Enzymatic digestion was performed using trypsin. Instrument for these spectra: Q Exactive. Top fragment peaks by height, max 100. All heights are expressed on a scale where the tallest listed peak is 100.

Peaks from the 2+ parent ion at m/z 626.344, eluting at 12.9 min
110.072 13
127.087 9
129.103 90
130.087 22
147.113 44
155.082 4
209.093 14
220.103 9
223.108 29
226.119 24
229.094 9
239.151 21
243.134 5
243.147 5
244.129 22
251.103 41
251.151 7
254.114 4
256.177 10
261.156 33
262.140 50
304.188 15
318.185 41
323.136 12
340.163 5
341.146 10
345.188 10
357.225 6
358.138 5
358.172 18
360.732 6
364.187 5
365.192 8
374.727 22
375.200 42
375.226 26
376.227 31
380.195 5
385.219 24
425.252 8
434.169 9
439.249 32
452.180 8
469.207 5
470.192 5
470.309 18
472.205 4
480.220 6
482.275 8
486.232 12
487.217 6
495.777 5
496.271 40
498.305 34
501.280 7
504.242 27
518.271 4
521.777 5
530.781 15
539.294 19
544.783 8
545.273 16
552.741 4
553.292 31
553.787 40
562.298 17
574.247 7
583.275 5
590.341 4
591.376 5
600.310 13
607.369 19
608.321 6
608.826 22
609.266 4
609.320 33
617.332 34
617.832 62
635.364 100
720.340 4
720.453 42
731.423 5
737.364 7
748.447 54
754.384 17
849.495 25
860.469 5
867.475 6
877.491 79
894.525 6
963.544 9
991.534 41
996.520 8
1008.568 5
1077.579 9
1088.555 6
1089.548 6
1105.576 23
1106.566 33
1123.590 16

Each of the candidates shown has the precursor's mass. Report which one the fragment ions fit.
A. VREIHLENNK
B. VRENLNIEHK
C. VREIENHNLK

It is A, VREIHLENNK. Matched b and y ions stand at 21 for A, 7 for B and 9 for C.

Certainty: very high, 99%
Annotated peaks: 110.072 imm(H); 129.103 y1-H2O; 130.087 y1-NH3; 147.113 y1; 229.094 internal NN; 239.151 b2-NH3; 243.134 internal EI; 243.147 y2-H2O; 244.129 y2-NH3; 251.151 internal IH; 256.177 b2; 261.156 y2; 318.185 b5 2+; 357.225 a3; 358.138 internal ENN; 358.172 y3-NH3; 374.727 b6 2+; 375.200 y3; 380.195 internal EIH; 385.219 b3; 439.249 b7 2+; 470.309 a4; 486.232 y4-H2O; 487.217 y4-NH3; 496.271 b8 2+; 498.305 b4; 504.242 y4; 544.783 b9-NH3 2+; 553.292 b9 2+; 607.369 a5; 617.332 y5; 617.832 precursor-NH3 2+; 635.364 b5; 720.453 a6; 731.423 b6-NH3; 737.364 y6-NH3; 748.447 b6; 754.384 y6; 849.495 a7; 860.469 b7-NH3; 867.475 y7; 877.491 b7; 963.544 a8; 991.534 b8; 996.520 y8; 1077.579 a9; 1088.555 b9-NH3; 1105.576 b9